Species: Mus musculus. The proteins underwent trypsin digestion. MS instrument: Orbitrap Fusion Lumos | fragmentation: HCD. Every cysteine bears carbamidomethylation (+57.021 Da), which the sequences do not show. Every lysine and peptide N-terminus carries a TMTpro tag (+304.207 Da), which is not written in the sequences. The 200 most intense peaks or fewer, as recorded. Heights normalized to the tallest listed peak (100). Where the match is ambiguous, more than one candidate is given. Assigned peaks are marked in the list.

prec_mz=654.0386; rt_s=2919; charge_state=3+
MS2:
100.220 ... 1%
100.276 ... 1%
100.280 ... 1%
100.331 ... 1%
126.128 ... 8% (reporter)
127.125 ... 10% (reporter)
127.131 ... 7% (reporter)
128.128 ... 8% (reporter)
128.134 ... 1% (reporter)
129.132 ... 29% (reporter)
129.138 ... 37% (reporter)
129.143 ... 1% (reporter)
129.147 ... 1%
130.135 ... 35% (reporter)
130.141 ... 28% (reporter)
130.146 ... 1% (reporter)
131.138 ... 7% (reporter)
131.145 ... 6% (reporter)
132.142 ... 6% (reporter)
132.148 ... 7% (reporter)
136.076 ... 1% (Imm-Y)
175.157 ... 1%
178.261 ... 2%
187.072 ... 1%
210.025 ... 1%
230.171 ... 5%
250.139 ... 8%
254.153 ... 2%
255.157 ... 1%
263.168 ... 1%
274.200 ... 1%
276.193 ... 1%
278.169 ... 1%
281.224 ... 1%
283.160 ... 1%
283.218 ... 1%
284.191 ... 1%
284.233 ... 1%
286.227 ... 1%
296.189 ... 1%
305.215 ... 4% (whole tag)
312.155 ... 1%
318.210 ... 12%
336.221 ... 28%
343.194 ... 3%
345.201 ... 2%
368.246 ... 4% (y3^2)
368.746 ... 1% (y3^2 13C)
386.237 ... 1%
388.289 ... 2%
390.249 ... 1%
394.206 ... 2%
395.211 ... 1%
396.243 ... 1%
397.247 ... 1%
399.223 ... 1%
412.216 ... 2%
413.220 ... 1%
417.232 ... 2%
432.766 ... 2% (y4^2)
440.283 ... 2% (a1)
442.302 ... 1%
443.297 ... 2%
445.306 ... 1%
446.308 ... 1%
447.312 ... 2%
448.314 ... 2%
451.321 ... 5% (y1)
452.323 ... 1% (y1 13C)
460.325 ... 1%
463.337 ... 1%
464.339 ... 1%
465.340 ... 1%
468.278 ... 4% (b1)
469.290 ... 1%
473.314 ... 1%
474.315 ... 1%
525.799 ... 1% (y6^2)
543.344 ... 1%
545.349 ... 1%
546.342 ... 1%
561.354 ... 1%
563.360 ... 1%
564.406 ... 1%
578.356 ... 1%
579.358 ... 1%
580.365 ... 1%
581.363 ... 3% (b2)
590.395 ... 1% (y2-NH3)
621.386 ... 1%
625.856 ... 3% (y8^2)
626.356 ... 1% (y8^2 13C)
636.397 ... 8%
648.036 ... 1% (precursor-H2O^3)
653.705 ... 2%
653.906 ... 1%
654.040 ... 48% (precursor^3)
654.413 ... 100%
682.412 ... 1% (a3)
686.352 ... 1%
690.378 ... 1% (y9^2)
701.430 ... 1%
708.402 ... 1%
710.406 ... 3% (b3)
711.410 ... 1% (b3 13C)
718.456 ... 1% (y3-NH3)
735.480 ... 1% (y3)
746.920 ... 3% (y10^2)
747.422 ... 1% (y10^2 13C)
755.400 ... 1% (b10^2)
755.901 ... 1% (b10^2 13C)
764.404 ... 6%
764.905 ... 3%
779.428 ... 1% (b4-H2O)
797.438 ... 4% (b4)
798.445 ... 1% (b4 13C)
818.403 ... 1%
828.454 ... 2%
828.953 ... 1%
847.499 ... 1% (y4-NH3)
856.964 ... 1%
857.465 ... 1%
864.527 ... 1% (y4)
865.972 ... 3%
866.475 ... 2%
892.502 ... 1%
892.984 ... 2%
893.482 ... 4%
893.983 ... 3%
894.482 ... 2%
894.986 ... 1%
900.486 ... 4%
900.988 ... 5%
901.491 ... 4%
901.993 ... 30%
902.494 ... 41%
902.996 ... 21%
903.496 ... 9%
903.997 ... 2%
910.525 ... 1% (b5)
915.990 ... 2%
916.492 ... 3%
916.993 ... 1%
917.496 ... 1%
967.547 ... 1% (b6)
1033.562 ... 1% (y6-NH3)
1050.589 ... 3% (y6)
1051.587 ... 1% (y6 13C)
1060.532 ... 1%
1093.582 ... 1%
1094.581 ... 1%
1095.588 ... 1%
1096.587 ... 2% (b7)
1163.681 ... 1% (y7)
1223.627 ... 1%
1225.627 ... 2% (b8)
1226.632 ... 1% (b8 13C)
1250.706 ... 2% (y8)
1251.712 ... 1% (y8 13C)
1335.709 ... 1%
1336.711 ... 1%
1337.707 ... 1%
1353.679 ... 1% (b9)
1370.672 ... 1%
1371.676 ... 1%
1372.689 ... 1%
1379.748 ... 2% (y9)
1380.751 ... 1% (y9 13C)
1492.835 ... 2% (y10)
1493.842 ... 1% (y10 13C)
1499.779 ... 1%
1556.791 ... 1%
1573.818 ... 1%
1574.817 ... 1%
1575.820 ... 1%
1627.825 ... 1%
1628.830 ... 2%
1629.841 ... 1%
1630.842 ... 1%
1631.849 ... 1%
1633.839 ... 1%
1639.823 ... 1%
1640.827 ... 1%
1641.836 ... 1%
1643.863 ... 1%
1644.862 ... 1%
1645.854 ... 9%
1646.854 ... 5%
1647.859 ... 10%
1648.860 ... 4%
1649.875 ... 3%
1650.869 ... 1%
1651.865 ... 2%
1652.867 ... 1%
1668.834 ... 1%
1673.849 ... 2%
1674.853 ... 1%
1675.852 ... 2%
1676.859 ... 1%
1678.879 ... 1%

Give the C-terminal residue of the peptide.
K, lysine.

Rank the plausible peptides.
YLESLGEEQRK [99%]

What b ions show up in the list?
b1, b2, b3, b4, b5, b6, b7, b8, b9 and b10.